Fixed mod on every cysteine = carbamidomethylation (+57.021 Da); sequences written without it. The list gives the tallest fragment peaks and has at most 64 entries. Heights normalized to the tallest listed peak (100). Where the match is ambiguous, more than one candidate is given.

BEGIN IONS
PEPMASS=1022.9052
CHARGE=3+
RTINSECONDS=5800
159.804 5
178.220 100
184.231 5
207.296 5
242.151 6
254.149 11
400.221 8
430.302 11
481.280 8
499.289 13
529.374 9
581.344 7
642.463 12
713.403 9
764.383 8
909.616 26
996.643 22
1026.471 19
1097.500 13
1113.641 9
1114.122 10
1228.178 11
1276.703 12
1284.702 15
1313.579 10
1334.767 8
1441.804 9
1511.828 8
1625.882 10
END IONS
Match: GTIQVITQGTSLK[+114.0429]NAGNCLSPAVIVGLLK, probability 90%
Modified residues: a diglycine remnant of ubiquitin on K13 | Theoretical neutral mass: 3065.6907 Da | Precursor mass error: +1.0 ppm | Bond coverage: 9 of 28 | From protein: D-3-phosphoglycerate dehydrogenase (PHGDH, O43175) | Species: Homo sapiens | Neutral mass: 3065.694 Da
Interpreted peaks: 242.151 int. IQ, 254.149 b3-H2O, 400.221 b4, 430.302 y4, 481.280 b5-H2O, 499.289 b5, 529.374 y5, 642.463 y6, 909.616 y9, 996.643 y10, 1228.178 y23(2+), 1284.702 y24(2+), 1441.804 b13, 1625.882 y16

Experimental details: Taxon: Homo sapiens. Experimental condition: strain: HEK293T; material: cells; genotype: mysterin RING finger and ATPase mutant (H4014N/K2426A/K2775A) overexpression; extract: K-ε-GG ubiquitin remnant peptide enrichment. The sample was digested using trypsin. Acquisition: HCD on Orbitrap Fusion Lumos.